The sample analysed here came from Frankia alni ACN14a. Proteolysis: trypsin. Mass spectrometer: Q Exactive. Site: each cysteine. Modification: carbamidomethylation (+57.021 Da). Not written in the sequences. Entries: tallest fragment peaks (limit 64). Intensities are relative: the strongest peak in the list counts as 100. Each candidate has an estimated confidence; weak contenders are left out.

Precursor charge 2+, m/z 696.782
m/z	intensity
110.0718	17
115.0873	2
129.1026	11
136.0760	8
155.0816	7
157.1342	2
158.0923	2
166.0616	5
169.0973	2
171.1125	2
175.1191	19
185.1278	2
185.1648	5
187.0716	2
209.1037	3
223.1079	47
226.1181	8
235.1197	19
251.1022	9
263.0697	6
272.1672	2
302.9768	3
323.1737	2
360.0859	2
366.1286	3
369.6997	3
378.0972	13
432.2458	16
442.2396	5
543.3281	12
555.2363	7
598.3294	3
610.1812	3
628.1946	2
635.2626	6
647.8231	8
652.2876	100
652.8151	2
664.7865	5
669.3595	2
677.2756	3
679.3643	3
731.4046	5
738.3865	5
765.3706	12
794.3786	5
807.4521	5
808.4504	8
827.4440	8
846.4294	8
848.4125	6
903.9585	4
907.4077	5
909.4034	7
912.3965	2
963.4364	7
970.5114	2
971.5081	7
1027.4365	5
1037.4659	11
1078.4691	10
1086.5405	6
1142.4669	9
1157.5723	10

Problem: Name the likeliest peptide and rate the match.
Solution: SYDDM(ox)LPGCYR [99%]

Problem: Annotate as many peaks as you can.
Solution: 652.2876 = y5 | 223.1079 = a2 | 175.1191 = y1 | 378.0972 = internal-DDM(ox) | 765.3706 = y6 | 1078.4691 = y9-CH4SO | 1142.4669 = y9 | 251.1022 = b2 | 136.0760 = imm. Y | 155.0816 = internal-PG | 555.2363 = y4 | 963.4364 = y8-CH4SO | 635.2626 = y5-NH3 | 848.4125 = y7-CH4SO | 263.0697 = internal-DM(ox) | 1027.4365 = y8 | 664.7865 = precursor-CH4SO 2+ | 366.1286 = b3 | 610.1812 = b5-H2O | 677.2756 = b6-CH4SO | 158.0923 = y1-NH3 | 912.3965 = y7 | 628.1946 = b5

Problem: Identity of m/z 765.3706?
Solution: You are looking at y6 at m/z 765.3706, which corresponds to the last 6 residues (LPGCYR), charge 1+.